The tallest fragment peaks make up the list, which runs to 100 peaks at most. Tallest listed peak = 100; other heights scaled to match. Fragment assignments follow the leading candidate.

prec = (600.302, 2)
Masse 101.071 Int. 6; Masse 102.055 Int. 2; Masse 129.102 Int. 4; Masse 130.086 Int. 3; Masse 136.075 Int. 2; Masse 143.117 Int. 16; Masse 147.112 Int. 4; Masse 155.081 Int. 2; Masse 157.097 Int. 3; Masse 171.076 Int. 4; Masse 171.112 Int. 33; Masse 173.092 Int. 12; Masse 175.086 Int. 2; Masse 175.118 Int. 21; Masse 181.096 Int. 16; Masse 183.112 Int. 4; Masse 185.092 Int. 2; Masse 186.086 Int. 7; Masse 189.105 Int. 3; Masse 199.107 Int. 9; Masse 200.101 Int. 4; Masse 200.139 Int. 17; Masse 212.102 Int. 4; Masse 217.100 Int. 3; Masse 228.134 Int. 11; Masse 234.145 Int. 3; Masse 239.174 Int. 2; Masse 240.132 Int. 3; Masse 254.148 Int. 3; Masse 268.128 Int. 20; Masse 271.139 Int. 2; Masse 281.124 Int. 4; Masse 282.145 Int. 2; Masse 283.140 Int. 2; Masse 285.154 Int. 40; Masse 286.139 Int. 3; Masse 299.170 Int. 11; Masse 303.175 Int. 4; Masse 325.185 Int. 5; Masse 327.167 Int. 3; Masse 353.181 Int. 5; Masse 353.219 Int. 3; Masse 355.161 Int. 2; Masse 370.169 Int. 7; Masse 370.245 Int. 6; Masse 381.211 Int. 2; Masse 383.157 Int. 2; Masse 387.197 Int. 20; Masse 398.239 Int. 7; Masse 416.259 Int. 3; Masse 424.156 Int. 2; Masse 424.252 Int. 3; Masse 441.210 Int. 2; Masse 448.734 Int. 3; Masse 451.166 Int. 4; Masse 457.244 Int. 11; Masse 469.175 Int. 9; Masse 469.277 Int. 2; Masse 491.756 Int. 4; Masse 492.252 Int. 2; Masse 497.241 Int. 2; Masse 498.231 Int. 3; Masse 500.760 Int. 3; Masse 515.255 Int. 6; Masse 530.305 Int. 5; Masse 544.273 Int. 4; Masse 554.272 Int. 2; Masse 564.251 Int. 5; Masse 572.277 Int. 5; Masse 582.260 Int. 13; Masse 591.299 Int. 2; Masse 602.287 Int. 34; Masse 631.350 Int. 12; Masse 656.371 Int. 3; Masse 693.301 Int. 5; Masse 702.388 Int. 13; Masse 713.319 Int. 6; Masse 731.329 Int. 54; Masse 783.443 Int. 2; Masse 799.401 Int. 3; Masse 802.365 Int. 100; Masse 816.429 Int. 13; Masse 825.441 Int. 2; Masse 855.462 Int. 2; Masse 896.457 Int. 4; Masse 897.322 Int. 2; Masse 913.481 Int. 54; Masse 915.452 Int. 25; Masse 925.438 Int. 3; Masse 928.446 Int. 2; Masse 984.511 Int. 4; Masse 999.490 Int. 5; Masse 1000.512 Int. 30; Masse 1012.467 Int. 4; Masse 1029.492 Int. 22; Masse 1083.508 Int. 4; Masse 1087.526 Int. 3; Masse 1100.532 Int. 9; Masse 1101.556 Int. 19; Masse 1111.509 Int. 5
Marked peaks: y7 (802.365), y6 (731.329), b3 (285.154), y5 (602.287), b2 (171.112), y8 (915.452), y9 (1029.492), y1 (175.118), y3 (387.197), b3-NH3 (268.128), int NL-CO (200.139), a2 (143.117), int ANL (299.170), int NL (228.134), y10 (1100.532), y3-NH3 (370.169), b4 (398.239), int AN (186.086), a4 (370.245), y6-H2O (713.319), y4 (515.255), imm(Q) (101.071), y9-NH3 (1012.467), y10-NH3 (1083.508), y4-NH3 (498.231), b5 (469.277), imm(E) (102.055), b4-NH3 (381.211), prec-H2O 2+ (591.299), y4-H2O (497.241)
Possible sequences:
1) VANLAESQPDR | confident, 99%
Matched intensity: 56%; Backbone bonds with an ion: 9 of 10; Organism: Vibrio cholerae; Order not shown by the fragments: P9-D10

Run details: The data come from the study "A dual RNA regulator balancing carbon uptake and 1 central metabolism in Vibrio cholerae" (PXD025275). Derived from Vibrio cholerae O1 biovar El Tor str. N16961. Sample details: material: cell lysate immunoprecipitate; genotype: wild type with SPA-tagged vcdP over-expression plasmid; treatment: anti-FLAG pull-down; medium: LB; time: mid-log phase. Digestion enzyme: trypsin. Fragment spectra were generated by HCD and measured on Q Exactive Plus.